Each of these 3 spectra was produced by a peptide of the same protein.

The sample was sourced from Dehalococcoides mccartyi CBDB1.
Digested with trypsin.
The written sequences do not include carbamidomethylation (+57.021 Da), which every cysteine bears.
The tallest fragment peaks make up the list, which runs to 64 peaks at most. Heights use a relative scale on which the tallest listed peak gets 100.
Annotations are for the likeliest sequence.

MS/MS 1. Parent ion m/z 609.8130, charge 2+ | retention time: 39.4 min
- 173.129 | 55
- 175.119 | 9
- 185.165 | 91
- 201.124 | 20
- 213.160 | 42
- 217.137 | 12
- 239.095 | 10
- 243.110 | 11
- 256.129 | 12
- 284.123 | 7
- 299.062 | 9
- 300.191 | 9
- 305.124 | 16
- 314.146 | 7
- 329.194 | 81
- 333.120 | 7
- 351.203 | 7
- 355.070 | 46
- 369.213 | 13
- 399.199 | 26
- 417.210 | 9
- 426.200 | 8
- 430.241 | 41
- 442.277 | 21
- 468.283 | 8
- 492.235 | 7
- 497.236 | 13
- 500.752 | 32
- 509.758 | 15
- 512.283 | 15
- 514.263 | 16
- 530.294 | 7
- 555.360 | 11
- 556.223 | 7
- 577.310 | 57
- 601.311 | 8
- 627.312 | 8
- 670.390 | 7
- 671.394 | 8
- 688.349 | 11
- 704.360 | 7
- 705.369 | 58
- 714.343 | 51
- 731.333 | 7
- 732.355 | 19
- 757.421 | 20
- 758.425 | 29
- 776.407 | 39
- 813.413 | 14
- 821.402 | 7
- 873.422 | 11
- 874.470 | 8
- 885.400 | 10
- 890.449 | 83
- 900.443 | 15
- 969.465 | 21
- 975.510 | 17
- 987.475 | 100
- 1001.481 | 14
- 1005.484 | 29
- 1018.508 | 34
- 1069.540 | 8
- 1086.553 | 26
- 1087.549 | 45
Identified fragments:
175.119  y1
329.194  y3
430.241  y4
577.310  y5
705.369  y6
776.407  y7
1018.508  y9
509.758  y9²⁺
201.124  b2
514.263  b5
688.349  y6-NH3
1001.481  y9-NH3
500.752  y9-H2O²⁺
426.200  b4-NH3
497.236  b5-NH3
173.129  a2
243.110  internal-QN
256.129  internal-TPG
314.146  internal-QNA
Peptide call: SLQNAQFTPGR
Reliability: confident, 99%
Competing matches: -

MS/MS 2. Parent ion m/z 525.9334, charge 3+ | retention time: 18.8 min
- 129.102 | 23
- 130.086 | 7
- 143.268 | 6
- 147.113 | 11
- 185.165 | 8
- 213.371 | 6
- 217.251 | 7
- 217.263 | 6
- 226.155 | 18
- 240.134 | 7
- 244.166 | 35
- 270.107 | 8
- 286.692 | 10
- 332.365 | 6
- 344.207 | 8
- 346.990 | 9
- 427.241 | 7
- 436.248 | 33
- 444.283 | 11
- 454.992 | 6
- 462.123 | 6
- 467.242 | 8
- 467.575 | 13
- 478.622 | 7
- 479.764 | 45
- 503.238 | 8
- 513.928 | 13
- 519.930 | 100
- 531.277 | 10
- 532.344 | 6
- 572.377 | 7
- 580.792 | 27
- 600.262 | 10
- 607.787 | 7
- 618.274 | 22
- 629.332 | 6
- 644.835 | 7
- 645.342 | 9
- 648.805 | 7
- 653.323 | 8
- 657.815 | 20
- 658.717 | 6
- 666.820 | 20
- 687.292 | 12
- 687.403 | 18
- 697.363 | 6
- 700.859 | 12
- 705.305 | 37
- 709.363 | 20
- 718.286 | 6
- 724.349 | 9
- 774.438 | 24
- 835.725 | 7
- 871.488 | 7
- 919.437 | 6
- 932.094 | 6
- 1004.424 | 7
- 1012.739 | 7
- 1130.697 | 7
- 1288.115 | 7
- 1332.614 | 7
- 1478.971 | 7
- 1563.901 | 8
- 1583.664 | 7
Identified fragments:
147.113  y1
244.166  y2
444.283  y4
572.377  y5
286.692  y5²⁺
687.403  y6
344.207  y6²⁺
774.438  y7
871.488  y8
436.248  y8²⁺
479.764  y9²⁺
580.792  y11²⁺
644.835  y12²⁺
709.363  y13²⁺
618.274  b6
705.305  b7
1004.424  b10
666.820  b13²⁺
129.102  y1-H2O
130.086  y1-NH3
226.155  y2-H2O
427.241  y8-H2O²⁺
270.107  b3-H2O
600.262  b6-H2O
687.292  b7-H2O
657.815  b13-H2O²⁺
519.930  precursor-H2O³⁺
645.342  y12²⁺ M+1
Peptide call: GTEKSDSPSDKSLPK
Reliability: confident, 99%
Competing matches: -

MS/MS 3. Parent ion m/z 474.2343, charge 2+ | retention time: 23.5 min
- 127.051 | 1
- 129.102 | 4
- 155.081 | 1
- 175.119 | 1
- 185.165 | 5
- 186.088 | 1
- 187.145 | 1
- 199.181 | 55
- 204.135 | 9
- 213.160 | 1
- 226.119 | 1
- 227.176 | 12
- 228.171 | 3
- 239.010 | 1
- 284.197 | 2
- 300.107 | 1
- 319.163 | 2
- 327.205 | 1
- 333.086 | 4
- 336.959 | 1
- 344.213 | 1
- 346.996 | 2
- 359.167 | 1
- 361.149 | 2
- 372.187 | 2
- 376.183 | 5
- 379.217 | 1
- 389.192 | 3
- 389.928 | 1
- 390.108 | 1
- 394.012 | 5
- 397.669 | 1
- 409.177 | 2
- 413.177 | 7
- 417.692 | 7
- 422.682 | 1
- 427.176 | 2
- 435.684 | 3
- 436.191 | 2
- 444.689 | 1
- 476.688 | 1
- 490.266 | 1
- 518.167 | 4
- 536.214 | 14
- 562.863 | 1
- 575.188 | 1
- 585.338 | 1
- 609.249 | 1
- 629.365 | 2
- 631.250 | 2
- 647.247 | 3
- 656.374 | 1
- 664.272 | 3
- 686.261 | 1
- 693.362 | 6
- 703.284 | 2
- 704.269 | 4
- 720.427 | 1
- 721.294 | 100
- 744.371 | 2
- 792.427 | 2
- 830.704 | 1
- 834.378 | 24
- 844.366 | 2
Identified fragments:
204.135  y2
319.163  y3
376.183  y4
536.214  y5
664.272  y6
721.294  y7
361.149  y7²⁺
834.378  y8
417.692  y8²⁺
227.176  b2
284.197  b3
129.102  y1-H2O
647.247  y6-NH3
703.284  y7-H2O
704.269  y7-NH3
409.177  y8-NH3²⁺
199.181  a2
186.088  internal-GQ
333.086  internal-CGD
390.108  internal-CGDG
Peptide call: LLGQCGDGK
Reliability: confident, 99%
Competing matches: -

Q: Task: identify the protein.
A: Hydrogenase, group 3, VhuG subunit (cbdbA596, A0A916KM36).

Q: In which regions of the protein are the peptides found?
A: LLGQCGDGK (46-54), GTEKSDSPSDKSLPK (123-137), SLQNAQFTPGR (205-215).

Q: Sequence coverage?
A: 35/312 residues (11%).